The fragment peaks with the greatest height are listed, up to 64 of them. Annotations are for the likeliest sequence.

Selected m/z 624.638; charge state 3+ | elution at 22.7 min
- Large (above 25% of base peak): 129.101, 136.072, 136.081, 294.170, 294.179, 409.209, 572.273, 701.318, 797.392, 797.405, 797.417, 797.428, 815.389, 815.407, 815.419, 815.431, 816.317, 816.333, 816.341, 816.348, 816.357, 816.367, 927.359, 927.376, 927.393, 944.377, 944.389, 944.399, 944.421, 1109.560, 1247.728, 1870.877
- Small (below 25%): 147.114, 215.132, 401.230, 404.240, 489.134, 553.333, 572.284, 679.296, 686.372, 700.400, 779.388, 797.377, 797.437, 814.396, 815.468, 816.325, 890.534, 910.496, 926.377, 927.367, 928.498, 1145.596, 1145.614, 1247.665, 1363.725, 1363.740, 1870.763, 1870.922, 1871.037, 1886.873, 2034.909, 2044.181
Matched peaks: 147.114: y1; 294.179: y2; 409.209: y3; 572.273: y4; 701.318: y5; 816.341: y6; 944.399: y7; 815.389: y13(2+); 700.400: b6; 815.419: b7; 928.498: b8; 129.101: y1-18; 926.377: y7-18; 927.376: y7-17; 553.333: b5-18; 797.405: b7-18; 910.496: b8-18
Likeliest peptide: EIKSLEDLQDEYDFK
Reliability: 99%
Molecular formula: C83H126N18O31; Calculated monoisotopic mass: 1870.8836 Da; Explained intensity: 31%; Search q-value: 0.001; Source protein: Signal transducer and activator of transcription 1-alpha/beta (STAT1, P42224); Protein positions: 159-173; Observed mass: 1870.892 Da; Residues the ladder does not order: E1-I2, K3-E6

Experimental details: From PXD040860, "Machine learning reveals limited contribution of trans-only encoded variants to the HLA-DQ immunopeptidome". Organism of origin: Homo sapiens. No protease step here; the peptides were measured undigested. What were the spectra measured on? TripleTOF 5600.